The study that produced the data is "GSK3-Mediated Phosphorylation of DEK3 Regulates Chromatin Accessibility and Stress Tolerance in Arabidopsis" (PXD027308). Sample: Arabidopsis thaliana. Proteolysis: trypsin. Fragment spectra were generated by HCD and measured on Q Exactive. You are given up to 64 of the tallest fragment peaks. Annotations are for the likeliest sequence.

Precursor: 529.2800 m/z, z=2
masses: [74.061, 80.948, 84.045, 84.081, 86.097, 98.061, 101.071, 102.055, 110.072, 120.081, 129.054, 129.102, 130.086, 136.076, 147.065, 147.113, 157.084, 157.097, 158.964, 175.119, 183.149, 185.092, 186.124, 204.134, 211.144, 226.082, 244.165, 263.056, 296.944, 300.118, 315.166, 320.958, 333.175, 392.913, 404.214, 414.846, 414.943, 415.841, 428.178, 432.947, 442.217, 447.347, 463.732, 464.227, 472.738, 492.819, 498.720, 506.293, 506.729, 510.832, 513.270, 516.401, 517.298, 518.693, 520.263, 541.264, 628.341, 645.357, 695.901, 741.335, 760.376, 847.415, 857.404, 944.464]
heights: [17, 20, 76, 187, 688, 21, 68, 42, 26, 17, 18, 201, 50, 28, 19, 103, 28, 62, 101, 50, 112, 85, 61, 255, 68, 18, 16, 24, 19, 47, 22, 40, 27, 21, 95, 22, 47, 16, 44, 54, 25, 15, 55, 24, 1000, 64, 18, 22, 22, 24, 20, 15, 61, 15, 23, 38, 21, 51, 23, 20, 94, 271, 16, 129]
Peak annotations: 147.113 -> y1; 204.134 -> y2; 333.175 -> y3; 404.214 -> y4; 517.298 -> y5; 645.357 -> y6; 760.376 -> y7; 847.415 -> y8; 944.464 -> y9; 472.738 -> y9^2+; 211.144 -> b2; 541.264 -> b5; 129.102 -> y1-H2O; 130.086 -> y1-NH3; 186.124 -> y2-H2O; 315.166 -> y3-H2O; 463.732 -> y9-H2O^2+; 464.227 -> y9-NH3^2+; 183.149 -> a2; 513.270 -> a5; 157.097 -> internal PS-CO; 185.092 -> internal PS; 300.118 -> internal PSD; 428.178 -> internal PSDQ; 84.045 -> imm E-H2O; 84.081 -> imm K-NH3; 86.097 -> imm L/I; 101.071 -> imm Q; 102.055 -> imm E
Possible peptides: {"IPSDQIAEGK": "near certain"}
PTMs: none
Elemental formula: C45H76N12O17
Calculated mass: 1056.5451 Da
Precursor error: +0.3 ppm
Bond coverage: 9 of 9
Precursor neutral mass: 1056.545 Da